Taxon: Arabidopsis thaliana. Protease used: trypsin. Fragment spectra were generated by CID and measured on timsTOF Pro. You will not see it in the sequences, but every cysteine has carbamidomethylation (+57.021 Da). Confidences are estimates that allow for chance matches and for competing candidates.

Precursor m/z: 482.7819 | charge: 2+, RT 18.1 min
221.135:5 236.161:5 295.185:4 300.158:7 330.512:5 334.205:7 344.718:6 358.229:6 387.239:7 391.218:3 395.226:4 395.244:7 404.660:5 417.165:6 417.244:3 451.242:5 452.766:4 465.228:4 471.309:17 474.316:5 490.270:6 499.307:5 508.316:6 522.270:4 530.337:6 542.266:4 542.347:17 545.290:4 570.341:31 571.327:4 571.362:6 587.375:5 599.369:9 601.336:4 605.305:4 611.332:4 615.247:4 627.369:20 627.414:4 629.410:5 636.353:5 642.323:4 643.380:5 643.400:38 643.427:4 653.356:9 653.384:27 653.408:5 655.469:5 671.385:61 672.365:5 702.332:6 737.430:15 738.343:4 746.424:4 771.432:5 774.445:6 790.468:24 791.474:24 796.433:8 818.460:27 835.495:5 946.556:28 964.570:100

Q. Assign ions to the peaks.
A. y_3 395.226; y_7 737.430; b_5 499.307; b_6 570.341; b_7 671.385; b_8 818.460; b_7-H2O 653.384; a_5 471.309; a_6 542.347; a_8 790.468; precursor 964.570; a_8 iso1 791.474

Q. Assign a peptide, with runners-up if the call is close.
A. ARASIATFK
Reliability: 95%
Alternatives: none

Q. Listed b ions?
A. b5, b6, b7 and b8.

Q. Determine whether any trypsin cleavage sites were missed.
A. The enzyme failed to cut after R2, giving a count of 1.